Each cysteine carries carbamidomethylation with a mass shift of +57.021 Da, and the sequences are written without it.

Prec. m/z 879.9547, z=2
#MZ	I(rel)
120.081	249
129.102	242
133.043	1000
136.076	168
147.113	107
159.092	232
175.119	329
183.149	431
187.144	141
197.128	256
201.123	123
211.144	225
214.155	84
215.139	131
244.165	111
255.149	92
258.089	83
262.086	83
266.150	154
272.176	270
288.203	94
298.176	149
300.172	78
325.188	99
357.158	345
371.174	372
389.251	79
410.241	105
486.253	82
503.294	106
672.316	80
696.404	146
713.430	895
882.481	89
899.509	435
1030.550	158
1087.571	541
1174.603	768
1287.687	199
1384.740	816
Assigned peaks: 175.119 y1 +R, 288.203 y2 +L, 389.251 y3 +T, 503.294 y4 +N, 713.430 y6 +PI, 899.509 y7 +W, 1030.550 y8 +M, 1087.571 y9 +G, 1174.603 y10 +S, 1287.687 y11 +L, 1384.740 y12 +P, 215.139 b2 +LT, 696.404 y6-NH3, 882.481 y7-NH3, 197.128 b2-H2O, 357.158 b3-H2O, 187.144 a2, 183.149 int(PL-CO), 201.123 int(LS), 211.144 int(PL), 258.089 int(CP), 262.086 int(TC), 298.176 int(PLS), 325.188 int(PIN), 371.174 int(CPL), 672.316 int(PLSGMW), 133.043 immonium C(cam), 159.092 immonium W
Peptide candidates:
1. LTCPLSGMWPINTLR | almost certain, 99%
Modified residues: only the fixed ones | Formula: C78H127N21O21S2 | Bond coverage: 12 of 14 | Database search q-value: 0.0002 | Precursor neutral mass: 1757.895 Da

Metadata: Digestion enzyme: trypsin. Recorded on Q Exactive.